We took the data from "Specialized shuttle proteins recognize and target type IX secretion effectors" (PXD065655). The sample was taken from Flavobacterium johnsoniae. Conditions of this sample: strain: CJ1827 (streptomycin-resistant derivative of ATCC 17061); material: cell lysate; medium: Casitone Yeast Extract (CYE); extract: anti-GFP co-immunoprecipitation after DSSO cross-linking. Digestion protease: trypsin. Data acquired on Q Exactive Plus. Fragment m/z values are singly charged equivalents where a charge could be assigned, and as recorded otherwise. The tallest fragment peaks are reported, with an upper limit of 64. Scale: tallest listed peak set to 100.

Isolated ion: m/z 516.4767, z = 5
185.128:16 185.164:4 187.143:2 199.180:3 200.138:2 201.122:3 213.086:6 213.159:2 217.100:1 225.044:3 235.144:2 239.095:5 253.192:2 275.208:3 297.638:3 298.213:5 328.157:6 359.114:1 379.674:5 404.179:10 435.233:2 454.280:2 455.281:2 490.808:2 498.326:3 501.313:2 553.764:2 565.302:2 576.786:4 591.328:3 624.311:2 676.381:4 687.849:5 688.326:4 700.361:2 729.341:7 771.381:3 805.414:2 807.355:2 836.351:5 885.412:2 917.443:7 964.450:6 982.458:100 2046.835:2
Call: IALVTKPGVTM(+15.99)ADLGIPDDNEHKK
Estimated confidence: very likely, 90%
Chemical formula: C112H188N30O37S
Calculated monoisotopic mass: 2577.3472 Da
Mass error: -0.0 ppm
Intensity explained: 63%
Backbone bonds with an ion: 8 of 23
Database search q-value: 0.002
Observed mass: 2577.347 Da
Peptide ends: one end was not made by the enzyme
Residues whose order the peaks leave open: I1-A2, V4-T5, K6-T10, M11-L14, G15-I16, D18-H22
Peak annotations: 275.208: y2, 885.412: y7, 982.458: y8, 328.157: y8+++, 576.786: y10++, 185.128: b2, 298.213: b3, 498.326: b5, 490.808: b10++, 964.450: y8-H2O, 591.328: b12-NH3++, 185.164: int. LV-CO, 201.122: int. VT, 213.086: int. PD, 213.159: int. LV